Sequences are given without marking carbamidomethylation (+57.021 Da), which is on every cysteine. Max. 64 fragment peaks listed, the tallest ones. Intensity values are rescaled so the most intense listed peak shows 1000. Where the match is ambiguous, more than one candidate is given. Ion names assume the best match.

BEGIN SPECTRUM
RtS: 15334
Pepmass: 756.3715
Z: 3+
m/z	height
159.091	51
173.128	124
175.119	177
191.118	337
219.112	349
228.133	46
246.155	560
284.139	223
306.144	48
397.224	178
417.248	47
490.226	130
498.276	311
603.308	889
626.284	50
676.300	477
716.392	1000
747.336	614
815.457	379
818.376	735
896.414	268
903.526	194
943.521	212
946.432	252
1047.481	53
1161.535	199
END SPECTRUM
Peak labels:
m/z 159.091: imm. W
m/z 175.119: y1
m/z 191.118: a2
m/z 219.112: b2
m/z 228.133: int(LN)
m/z 246.155: y2
m/z 306.144: b3
m/z 490.226: y4
m/z 676.300: y5
m/z 747.336: y6
m/z 818.376: y7
m/z 946.432: y8
m/z 1047.481: y9
m/z 1161.535: y10
Sequence: AFSPGSVLSFLNTQAAWEDAR (confidence 99%)
Calculated mass: 2266.1018 Da; Precursor mass error: -4.0 ppm; From protein: GNAT family N-acetyltransferase (PP_4942, Q88D85); Position in protein: 248-268; Observed mass: 2266.093 Da
Probably co-isolated: TVPWLTPEGDVQQVIGEIER, charge 3, m/z 756.06; its peaks: y5 603.308, y6 716.392, y7 815.457, y8 943.521

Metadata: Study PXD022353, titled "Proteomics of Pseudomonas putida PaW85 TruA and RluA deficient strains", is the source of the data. The sample material stems from Pseudomonas putida KT2440. Conditions of this sample: strain: PaW85 (KT2440 isogenic); material: whole cells; genotype: truA deletion; medium: M9 glucose + casamino acids; time: mid-log phase. Peptides were produced with trypsin as the protease. What were the spectra measured on? LTQ Orbitrap XL.